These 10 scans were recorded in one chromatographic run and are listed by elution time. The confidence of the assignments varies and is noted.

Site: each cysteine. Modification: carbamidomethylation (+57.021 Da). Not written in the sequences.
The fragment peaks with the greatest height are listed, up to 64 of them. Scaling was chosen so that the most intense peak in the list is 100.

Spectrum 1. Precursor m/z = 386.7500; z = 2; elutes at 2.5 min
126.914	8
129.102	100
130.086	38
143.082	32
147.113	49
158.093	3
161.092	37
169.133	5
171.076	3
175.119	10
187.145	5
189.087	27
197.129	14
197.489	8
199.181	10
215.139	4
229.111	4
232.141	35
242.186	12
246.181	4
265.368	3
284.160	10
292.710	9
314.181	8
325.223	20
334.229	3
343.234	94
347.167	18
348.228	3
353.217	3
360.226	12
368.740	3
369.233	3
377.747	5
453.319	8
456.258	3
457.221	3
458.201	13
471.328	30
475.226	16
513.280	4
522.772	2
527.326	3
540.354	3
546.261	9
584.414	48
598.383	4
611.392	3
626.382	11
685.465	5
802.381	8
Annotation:
y1: 147.11
y2: 246.18
y3: 343.23
y4: 471.33
y5: 584.41
y5 2+: 292.71
y6: 685.47
b2: 189.09
b5: 527.33
b6: 626.38
y1-H2O: 129.10
y1-NH3: 130.09
y3-H2O: 325.22
y4-H2O: 453.32
y6-H2O 2+: 334.23
b2-H2O: 171.08
b3-H2O: 284.16
a2: 161.09
precursor-H2O 2+: 377.75
internal-PV-CO: 169.13
internal-TL-CO: 187.15
internal-PV: 197.13
internal-TL: 215.14
internal-LK: 242.19
Interpretation: STLKPVK
How sure: very likely, 95%

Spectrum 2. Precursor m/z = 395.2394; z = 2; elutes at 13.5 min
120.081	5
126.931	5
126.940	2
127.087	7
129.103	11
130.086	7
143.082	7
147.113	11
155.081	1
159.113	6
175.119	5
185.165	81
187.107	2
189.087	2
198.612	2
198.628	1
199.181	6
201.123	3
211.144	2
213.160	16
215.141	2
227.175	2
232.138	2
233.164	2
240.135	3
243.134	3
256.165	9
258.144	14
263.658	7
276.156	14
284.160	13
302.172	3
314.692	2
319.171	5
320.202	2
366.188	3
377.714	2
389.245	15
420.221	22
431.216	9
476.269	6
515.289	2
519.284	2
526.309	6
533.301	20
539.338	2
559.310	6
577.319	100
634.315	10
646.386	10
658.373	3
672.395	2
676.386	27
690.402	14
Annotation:
y1: 147.11
y2: 276.16
y3: 389.25
y4: 476.27
y5: 577.32
y6: 676.39
b2: 213.16
y1-H2O: 129.10
y1-NH3: 130.09
y2-H2O: 258.14
y5-H2O: 559.31
y6-H2O: 658.37
a2: 185.17
internal-TS: 189.09
internal-VT: 201.12
internal-LE-CO: 215.14
internal-LE: 243.13
internal-TSL-H2O: 284.16
internal-TSL: 302.17
internal-TSLE: 431.22
Interpretation: IVTSLEK
How sure: very likely, 95%

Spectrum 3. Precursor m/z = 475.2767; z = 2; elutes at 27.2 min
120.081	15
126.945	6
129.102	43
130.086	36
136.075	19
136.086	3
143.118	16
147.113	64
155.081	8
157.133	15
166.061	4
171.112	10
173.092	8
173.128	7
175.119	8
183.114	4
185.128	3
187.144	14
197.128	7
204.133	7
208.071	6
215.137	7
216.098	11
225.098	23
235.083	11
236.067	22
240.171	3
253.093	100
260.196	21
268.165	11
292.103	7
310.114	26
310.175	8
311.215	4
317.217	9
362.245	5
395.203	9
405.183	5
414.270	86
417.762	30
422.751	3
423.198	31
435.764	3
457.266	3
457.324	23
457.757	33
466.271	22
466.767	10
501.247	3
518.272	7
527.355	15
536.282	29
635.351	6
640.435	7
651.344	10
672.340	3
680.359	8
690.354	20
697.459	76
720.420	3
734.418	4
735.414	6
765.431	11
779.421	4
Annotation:
y1: 147.11
y2: 260.20
y3: 317.22
y4: 414.27
y5: 527.36
y6: 640.44
y7: 697.46
y8 2+: 417.76
b2: 253.09
b3: 310.11
b4: 423.20
b5: 536.28
b7: 690.35
y1-H2O: 129.10
y1-NH3: 130.09
b2-H2O: 235.08
b3-H2O: 292.10
b4-H2O: 405.18
b5-H2O: 518.27
b7-H2O: 672.34
a2: 225.10
a4: 395.20
precursor-H2O 2+: 466.27
precursor-NH3 2+: 466.77
internal-GI-CO: 143.12
internal-PG: 155.08
internal-GI: 171.11
internal-IPG: 268.17
Interpretation: DHGIIPGIK
How sure: near certain, 99%

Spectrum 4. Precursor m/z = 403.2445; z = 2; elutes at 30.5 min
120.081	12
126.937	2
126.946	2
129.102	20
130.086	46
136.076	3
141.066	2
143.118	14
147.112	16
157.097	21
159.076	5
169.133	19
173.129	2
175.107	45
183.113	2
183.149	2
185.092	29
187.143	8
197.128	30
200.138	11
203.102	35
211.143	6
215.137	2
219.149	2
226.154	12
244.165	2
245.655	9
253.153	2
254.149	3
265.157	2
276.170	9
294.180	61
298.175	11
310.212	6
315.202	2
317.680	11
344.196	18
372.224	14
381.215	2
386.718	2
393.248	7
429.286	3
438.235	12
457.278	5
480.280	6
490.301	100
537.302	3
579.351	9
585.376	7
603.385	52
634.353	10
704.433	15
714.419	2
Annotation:
y1: 147.11
y2: 294.18
y3: 393.25
y4: 490.30
y4 2+: 245.66
y5: 603.39
y6: 704.43
b2: 203.10
y1-H2O: 129.10
y1-NH3: 130.09
y2-H2O: 276.17
b2-H2O: 185.09
b3-H2O: 298.18
a2: 175.11
internal-PV-CO: 169.13
internal-LP-CO: 183.15
internal-TL-CO: 187.14
internal-PV: 197.13
internal-LP: 211.14
internal-TL: 215.14
internal-LPV: 310.21
internal-PVF: 344.20
internal-LPVF: 457.28
immonium F: 120.08
Interpretation: TTLPVFK
How sure: near certain, 98%

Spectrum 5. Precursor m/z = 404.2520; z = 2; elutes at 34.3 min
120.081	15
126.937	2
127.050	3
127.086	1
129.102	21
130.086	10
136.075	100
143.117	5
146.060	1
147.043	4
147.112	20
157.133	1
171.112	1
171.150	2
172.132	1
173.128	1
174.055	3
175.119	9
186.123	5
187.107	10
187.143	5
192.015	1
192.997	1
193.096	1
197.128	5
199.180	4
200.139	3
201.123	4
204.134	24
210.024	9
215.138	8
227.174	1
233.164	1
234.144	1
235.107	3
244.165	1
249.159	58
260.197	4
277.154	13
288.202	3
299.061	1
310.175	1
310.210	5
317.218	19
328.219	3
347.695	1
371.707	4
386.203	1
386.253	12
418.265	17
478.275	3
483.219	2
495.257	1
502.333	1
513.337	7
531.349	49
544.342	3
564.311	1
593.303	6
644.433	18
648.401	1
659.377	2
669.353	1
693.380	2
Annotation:
y1: 147.11
y2: 204.13
y3: 317.22
y4: 418.27
y5: 531.35
y6: 644.43
b2: 277.15
y1-H2O: 129.10
y1-NH3: 130.09
y2-H2O: 186.12
y2-NH3: 187.11
y4-NH3 2+: 201.12
y5-H2O: 513.34
a2: 249.16
internal-LG-CO: 143.12
internal-LG: 171.11
internal-LT-CO: 187.14
internal-LT-H2O: 197.13
internal-LL-CO: 199.18
internal-LT: 215.14
internal-LL: 227.17
immonium Y: 136.08
Interpretation: YLLTLGK
How sure: very likely, 95%

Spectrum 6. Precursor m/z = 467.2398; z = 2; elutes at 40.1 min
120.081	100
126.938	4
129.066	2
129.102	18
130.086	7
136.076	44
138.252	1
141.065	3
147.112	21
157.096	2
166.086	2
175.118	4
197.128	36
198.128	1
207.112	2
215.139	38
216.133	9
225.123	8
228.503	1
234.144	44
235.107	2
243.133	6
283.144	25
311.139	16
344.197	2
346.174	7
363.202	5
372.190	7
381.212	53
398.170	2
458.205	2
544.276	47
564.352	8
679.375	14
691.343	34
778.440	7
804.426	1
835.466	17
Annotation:
y1: 147.11
y2: 234.14
y3: 381.21
y4: 544.28
y5: 691.34
y5 2+: 346.17
y6: 804.43
b2: 243.13
y1-H2O: 129.10
y1-NH3: 130.09
y2-H2O: 216.13
y3-H2O: 363.20
b2-H2O: 225.12
b3-H2O: 372.19
a2: 215.14
internal-FS-CO: 207.11
internal-FS: 235.11
internal-FY-CO: 283.14
internal-FY: 311.14
internal-YFS: 398.17
internal-FYF: 458.21
immonium F: 120.08
immonium Y: 136.08
Interpretation: ELFYFSK
How sure: near certain, 98%
Probable second peptide in the scan: VGVDYLLR (2+, m/z 467.77): b2 157.10, y1 175.12, y4 564.35, y5 679.38, y6 778.44, y7 835.47

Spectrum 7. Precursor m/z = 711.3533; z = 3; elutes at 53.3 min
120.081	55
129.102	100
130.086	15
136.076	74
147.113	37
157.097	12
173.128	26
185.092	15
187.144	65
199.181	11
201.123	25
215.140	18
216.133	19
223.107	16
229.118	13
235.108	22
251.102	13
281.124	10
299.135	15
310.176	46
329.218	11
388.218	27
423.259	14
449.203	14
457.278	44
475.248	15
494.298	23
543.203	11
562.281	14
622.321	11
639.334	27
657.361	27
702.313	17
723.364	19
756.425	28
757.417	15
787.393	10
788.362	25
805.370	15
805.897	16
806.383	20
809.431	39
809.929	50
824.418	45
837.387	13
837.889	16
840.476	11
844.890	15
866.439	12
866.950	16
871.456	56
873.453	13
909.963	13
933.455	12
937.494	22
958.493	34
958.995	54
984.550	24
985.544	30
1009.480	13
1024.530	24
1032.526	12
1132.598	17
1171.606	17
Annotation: nothing assigned
Interpretation: unassigned

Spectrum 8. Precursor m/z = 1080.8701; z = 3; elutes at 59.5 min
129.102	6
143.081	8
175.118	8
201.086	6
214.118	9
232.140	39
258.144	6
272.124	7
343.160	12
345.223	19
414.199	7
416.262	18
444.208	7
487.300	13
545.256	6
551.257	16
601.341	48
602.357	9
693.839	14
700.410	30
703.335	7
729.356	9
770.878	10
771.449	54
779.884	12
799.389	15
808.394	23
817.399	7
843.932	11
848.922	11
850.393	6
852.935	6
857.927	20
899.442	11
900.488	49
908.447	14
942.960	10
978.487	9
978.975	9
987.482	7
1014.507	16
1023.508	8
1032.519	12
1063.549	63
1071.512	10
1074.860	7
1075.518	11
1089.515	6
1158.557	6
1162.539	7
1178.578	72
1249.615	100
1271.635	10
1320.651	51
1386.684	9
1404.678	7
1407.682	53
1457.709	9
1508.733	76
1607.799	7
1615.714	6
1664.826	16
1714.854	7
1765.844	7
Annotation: nothing assigned
Interpretation: unknown

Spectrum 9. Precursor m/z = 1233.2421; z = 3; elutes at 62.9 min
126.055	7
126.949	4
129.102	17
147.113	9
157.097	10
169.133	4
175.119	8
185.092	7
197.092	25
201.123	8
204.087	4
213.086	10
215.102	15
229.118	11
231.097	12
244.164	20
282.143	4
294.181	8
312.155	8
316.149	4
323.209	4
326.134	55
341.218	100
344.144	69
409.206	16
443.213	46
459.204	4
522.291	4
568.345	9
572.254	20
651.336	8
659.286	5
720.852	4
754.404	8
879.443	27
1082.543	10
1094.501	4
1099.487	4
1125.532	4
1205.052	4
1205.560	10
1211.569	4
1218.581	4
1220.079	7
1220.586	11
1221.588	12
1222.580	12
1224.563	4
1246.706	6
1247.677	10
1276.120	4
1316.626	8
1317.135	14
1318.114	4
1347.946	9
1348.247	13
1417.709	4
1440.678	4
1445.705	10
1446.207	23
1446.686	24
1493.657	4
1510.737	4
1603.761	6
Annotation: nothing assigned
Interpretation: no peptide assigned

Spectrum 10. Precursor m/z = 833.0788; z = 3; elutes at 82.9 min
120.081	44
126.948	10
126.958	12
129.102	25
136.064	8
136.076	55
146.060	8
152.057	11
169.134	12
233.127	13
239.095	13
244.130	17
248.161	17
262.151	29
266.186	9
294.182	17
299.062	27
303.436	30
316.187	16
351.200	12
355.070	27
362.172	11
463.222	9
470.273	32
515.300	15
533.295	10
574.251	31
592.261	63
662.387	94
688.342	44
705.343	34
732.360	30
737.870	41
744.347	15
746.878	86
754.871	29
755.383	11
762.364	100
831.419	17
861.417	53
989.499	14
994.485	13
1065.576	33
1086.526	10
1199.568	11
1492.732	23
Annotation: nothing assigned
Interpretation: none found

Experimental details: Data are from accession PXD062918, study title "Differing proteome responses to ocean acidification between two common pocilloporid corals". The biological source of the sample is Stylophora pistillata. Proteins were proteolysed with trypsin. Fragmentation was done with HCD.